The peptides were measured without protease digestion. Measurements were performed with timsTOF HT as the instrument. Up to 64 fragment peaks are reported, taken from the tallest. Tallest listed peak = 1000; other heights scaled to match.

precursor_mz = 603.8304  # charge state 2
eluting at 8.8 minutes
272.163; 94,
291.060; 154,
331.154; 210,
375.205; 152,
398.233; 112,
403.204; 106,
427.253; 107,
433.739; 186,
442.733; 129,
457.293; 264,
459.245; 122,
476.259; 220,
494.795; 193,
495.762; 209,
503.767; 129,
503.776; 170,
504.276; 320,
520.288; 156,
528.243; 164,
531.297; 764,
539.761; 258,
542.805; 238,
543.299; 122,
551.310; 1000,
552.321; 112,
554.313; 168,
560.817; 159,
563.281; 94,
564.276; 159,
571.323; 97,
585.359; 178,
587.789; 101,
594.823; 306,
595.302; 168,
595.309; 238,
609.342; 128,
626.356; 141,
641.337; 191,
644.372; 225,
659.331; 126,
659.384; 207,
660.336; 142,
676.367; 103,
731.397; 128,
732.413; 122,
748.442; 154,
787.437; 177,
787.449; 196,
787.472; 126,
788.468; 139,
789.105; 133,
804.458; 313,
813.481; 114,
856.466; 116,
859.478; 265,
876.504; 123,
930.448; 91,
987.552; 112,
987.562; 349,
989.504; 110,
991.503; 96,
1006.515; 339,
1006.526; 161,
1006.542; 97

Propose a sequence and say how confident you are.
TVAMKISQKNS [almost certain]

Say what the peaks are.
563.28 -> y5, 676.37 -> y6, 804.46 -> y7, 1006.54 -> y9, 503.77 -> y9(2+), 272.16 -> b3, 403.20 -> b4, 531.30 -> b5, 644.37 -> b6, 859.48 -> b8, 987.56 -> b9, 551.31 -> b10(2+), 659.33 -> y6-NH3, 787.44 -> y7-NH3, 459.25 -> y8-H2O(2+), 989.50 -> y9-NH3, 542.81 -> b10-NH3(2+), 375.21 -> a4, 594.82 -> p-H2O(2+), 595.31 -> p-NH3(2+)

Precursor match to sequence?
Expected m/z 603.8292; deviation +2.0 ppm.

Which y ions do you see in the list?
y5, y6, y7 and y9.